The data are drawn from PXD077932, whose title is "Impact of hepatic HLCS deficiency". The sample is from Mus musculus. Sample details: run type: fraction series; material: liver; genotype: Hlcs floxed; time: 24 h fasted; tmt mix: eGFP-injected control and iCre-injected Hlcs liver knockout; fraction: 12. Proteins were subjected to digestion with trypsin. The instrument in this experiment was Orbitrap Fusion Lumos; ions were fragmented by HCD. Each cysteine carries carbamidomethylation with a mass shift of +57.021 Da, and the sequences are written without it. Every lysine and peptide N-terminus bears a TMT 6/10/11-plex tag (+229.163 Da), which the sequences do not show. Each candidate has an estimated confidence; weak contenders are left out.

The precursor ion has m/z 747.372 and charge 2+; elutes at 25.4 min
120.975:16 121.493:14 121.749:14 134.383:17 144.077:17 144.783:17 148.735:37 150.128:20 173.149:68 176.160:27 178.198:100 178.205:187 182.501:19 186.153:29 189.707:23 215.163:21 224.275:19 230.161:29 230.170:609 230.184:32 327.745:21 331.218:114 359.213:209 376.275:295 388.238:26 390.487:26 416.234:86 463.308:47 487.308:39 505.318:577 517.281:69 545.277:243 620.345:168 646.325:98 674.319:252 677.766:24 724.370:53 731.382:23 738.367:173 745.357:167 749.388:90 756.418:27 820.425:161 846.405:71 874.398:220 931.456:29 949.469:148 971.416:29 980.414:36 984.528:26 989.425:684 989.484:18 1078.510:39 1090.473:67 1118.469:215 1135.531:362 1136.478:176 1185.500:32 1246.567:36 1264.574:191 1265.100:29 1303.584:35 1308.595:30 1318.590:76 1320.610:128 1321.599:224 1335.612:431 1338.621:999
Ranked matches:
* EGEEAEDEK (99%)
Mods: only the fixed ones; Elemental formula: C56[13C]8H102N12[15N]2O26; Calculated monoisotopic mass: 1492.7299 Da; Bonds covered: 8 of 8; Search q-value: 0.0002; Protein match: Trem-like transcript 1 protein (Treml1, Q8K558); Position in protein: 132-140; Taxon: Mus musculus; Precursor neutral mass: 1492.729 Da; Order not shown by the fragments: none
Labelled peaks: 230.170 tag ion, 331.218 a1, 359.213 b1, 376.275 y1, 388.238 a2, 416.234 b2, 487.308 y2-H2O, 505.318 y2, 517.281 a3, 545.277 b3, 620.345 y3, 646.325 a4, 674.319 b4, 731.382 y4-H2O, 738.367 precursor-H2O^2, 745.357 b5, 749.388 y4, 820.425 y5, 846.405 a6, 874.398 b6, 931.456 y6-H2O, 949.469 y6, 971.416 b7-H2O, 989.425 b7, 1078.510 y7, 1090.473 a8, 1118.469 b8, 1135.531 y8